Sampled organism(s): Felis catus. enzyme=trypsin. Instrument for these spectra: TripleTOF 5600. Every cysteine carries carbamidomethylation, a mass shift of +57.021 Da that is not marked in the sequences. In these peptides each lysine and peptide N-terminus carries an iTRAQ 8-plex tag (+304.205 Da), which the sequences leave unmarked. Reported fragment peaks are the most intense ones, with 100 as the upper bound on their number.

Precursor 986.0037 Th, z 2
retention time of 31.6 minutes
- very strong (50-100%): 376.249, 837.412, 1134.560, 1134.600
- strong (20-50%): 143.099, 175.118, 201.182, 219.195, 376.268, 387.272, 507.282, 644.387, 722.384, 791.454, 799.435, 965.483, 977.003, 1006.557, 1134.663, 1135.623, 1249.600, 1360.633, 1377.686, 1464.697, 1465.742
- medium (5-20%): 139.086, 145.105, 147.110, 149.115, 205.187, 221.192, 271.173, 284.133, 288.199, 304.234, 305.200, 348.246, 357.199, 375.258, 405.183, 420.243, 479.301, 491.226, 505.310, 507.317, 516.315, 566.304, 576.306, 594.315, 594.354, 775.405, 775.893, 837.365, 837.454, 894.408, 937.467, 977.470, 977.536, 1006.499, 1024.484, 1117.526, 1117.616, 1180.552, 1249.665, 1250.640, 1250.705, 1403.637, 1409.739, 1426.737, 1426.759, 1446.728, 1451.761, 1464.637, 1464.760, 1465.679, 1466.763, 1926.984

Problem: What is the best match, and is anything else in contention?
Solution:
* AMSQDGASQFQEVIR: firm, 99%

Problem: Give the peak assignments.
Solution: 376.249: b1 | 1134.600: y10 | 837.412: b5 | 507.282: b2 | 977.003: parent-H2O(2+) | 175.118: y1 | 1377.686: y12 | 387.272: y3 | 1464.697: y13 | 722.384: b4 | 1249.600: y11 | 791.454: y6 | 965.483: b7 | 1360.633: y12-NH3 | 977.470: parent-NH3(2+) | 576.306: b3-H2O | 1180.552: b9 | 594.315: b3 | 516.315: y4 | 479.301: a2 | 288.199: y2 | 937.467: a7 | 271.173: y2-NH3 | 491.226: int SQFQ

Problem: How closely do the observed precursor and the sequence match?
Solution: Error in ppm: +4.8 (calculated m/z 985.9990).